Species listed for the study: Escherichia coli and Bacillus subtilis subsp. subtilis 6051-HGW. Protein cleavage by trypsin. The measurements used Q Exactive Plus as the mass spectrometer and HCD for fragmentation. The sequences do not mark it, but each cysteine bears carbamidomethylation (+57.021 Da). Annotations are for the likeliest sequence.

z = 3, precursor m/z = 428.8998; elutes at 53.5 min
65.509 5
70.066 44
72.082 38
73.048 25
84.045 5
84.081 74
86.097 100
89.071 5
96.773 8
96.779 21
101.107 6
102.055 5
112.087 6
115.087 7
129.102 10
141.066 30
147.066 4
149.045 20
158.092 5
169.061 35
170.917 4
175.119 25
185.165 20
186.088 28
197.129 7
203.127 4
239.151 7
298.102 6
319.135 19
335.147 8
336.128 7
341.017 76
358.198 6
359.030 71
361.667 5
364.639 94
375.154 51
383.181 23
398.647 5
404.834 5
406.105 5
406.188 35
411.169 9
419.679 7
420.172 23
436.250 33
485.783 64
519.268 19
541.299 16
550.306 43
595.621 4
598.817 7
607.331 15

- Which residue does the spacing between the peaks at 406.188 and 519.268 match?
  That is a gap of 113.080, so it matches leucine or isoleucine (L/I) (residue mass 113.084).

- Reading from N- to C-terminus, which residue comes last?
  R, that is, arginine.

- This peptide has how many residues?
  Its length is 11 residues.

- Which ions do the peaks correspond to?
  [(175.119, "y1"), (335.147, "y2"), (406.188, "y3"), (519.268, "y4"), (358.198, "y6(2+)"), (436.250, "y7(2+)"), (485.783, "y8(2+)"), (550.306, "y9(2+)"), (607.331, "y10(2+)"), (186.088, "b2"), (541.299, "y9-18(2+)"), (598.817, "y10-17(2+)"), (169.061, "b2-17"), (298.102, "b3-17"), (158.092, "a2"), (197.129, "PV internal"), (70.066, "P immonium"), (72.082, "V immonium"), (84.045, "E-18 immonium"), (86.097, "L/I immonium"), (102.055, "E immonium"), (112.087, "R-17 immonium")]

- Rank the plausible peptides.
  * ANEVRPVLACR	0.99

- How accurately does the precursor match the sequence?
  The expected m/z is 428.8996, making the error +0.6 ppm.

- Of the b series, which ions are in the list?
  b2.

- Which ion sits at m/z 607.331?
  The m/z 607.331 peak is y10(2+), meaning the last 10 residues (NEVRPVLACR), charge 2+.